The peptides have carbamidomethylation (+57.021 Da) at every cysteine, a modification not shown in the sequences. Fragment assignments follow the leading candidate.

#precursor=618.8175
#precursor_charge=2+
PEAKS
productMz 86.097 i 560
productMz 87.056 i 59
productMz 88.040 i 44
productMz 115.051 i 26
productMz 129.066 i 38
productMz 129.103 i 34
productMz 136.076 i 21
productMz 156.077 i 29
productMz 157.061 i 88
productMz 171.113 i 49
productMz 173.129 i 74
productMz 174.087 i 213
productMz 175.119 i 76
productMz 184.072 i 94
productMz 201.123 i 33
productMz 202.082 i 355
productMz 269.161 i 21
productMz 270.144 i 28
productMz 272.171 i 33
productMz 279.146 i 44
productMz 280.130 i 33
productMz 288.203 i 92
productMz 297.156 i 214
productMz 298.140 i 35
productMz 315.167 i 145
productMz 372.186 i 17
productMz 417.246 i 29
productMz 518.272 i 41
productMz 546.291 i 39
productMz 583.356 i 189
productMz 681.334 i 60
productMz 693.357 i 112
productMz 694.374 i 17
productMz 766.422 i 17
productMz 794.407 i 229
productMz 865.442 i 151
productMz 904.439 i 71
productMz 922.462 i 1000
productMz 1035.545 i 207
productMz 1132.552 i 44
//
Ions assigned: 175.119 -> y1; 288.203 -> y2; 417.246 -> y3; 546.291 -> y4; 693.357 -> y5; 794.407 -> y6; 865.442 -> y7; 922.462 -> y8; 1035.545 -> y9; 518.272 -> y9++; 202.082 -> b2; 315.167 -> b3; 372.186 -> b4; 184.072 -> b2-H2O; 297.156 -> b3-H2O; 298.140 -> b3-NH3; 87.056 -> a1; 174.087 -> a2; 129.066 -> internal-GA; 171.113 -> internal-IG; 173.129 -> internal-SI-CO; 201.123 -> internal-SI; 86.097 -> immonium L/I
Top candidate: NSIGATFEELR
Confidence: 0.99
Formula: C53H85N15O19
Theoretical neutral mass: 1235.6146 Da
Precursor error: +4.7 ppm
Matched intensity: 83%
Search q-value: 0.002
Taxon: Nitrososphaera viennensis
Order not shown by the fragments: N1-S2

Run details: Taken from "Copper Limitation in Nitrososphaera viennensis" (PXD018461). Biological source: Nitrososphaera viennensis EN76. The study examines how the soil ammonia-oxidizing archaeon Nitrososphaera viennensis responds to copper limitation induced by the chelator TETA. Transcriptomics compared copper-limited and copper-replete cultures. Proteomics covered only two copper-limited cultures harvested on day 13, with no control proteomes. Experimental condition: strain: EN76; material: cells; treatment: copper limitation (TETA chelator); time: 13 days; extract: TRIzol protein extract. Enzyme used for proteolysis: trypsin. The mass spectrometer used for acquisition was Q Exactive Plus. The peak lists were processed by MaxQuant, which moves fragments of known charge to their 1+ m/z.